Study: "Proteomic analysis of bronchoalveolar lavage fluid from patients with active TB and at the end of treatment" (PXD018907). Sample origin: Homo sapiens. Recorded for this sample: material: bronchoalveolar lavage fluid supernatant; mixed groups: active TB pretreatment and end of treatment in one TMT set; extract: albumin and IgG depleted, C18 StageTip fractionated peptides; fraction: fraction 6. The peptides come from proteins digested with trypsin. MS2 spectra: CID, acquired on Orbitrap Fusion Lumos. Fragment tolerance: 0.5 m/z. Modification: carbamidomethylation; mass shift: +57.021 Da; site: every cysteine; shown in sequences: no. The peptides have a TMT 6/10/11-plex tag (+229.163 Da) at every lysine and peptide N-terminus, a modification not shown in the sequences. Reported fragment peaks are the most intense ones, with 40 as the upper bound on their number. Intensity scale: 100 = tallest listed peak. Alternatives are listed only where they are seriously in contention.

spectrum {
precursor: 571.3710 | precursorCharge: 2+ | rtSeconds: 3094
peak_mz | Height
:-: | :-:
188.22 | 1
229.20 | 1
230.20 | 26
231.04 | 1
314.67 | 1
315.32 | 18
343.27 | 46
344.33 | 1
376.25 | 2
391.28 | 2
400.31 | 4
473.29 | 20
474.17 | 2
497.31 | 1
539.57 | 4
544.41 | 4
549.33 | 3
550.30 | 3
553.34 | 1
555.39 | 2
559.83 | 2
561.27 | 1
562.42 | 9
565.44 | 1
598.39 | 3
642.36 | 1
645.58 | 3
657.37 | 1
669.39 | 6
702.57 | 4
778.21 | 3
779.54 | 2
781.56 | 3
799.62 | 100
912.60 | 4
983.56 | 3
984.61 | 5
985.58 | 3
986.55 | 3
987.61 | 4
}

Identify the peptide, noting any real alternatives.
LPGTAPK
Confidence in the match: 99%
Alternatives: n/a

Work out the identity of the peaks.
376.25 y1+
473.29 y2+
544.41 y3+
645.58 y4+
702.57 y5+
799.62 y6+
400.31 y6++
343.27 b1+
497.31 b3+
598.39 b4+
669.39 b5+
781.56 y6-H2O+
315.32 a1+
562.42 prec-H2O++
474.17 y2+ isotope

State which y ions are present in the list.
y1, y2, y3, y4, y5 and y6.

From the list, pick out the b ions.
b1, b3, b4 and b5.

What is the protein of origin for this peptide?
Immunoglobulin lambda variable 1-40 (IGLV1-40, P01703), residues 60 to 66; the same sequence is also encoded elsewhere (other genes: 4).